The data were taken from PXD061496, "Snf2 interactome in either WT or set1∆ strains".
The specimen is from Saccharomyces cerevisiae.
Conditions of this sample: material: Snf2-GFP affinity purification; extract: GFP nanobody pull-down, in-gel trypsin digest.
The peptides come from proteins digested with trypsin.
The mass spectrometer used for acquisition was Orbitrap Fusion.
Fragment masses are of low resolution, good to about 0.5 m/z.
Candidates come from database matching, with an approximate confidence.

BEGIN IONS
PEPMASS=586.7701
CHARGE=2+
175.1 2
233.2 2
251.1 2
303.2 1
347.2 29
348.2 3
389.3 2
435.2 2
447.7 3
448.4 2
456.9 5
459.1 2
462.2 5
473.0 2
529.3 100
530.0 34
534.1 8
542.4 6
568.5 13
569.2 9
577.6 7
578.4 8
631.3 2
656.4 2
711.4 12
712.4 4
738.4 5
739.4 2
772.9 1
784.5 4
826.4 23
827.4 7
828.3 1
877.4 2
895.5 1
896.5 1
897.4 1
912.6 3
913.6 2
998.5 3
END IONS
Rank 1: DYRFEDATR
Probability correct: 99%
Bonds covered: 6 of 8; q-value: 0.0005; Source protein: SWI/SNF chromatin-remodeling complex subunit SNF5 (SNF5, P18480); Position in protein: 498-506; Taxon: Saccharomyces cerevisiae; Measured neutral mass: 1171.526 Da; Order not fixed by the main ion series: F4-E5, A7-T8
Fragment matches:
mz,ion
347.2,y3
435.2,b3
447.7,y7²⁺
462.2,y4
529.3,y8²⁺
711.4,b5
712.4,b5 iso1
738.4,y6
739.4,y6 iso1
826.4,b6
827.4,b6 iso1
998.5,b8